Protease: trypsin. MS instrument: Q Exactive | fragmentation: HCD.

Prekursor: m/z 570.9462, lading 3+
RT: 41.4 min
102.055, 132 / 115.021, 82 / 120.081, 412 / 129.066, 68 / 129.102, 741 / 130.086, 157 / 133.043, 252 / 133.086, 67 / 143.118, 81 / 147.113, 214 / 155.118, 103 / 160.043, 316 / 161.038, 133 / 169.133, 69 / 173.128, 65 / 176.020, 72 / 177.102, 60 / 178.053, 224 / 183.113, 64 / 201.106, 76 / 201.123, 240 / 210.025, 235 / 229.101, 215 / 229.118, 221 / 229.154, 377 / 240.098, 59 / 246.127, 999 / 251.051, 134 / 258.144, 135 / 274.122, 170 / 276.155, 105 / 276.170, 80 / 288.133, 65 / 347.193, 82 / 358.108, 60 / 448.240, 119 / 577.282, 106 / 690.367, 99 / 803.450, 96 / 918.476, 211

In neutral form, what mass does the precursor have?
Multiplying (m/z − 1.00728) by 3 gives a neutral mass of 1709.817 Da.

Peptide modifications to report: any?
Yes. Modification list: carbamidomethylation on C1.

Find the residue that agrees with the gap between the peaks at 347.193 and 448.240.
The gap comes to 101.047. The residue that fits is threonine (T), residue mass 101.048.

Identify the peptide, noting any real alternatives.
C(+57.02)IEDFKDLLETAEK
Chance of being right: 99%
Next best: n/a

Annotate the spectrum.
147.113	y1
276.155	y2
347.193	y3
448.240	y4
577.282	y5
690.367	y6
803.450	y7
918.476	y8
274.122	b2
129.102	y1-H2O
130.086	y1-NH3
258.144	y2-H2O
133.043	a1
246.127	a2
201.123	int DL-CO
229.118	int DL
276.170	int FK
102.055	Imm-E
120.081	Imm-F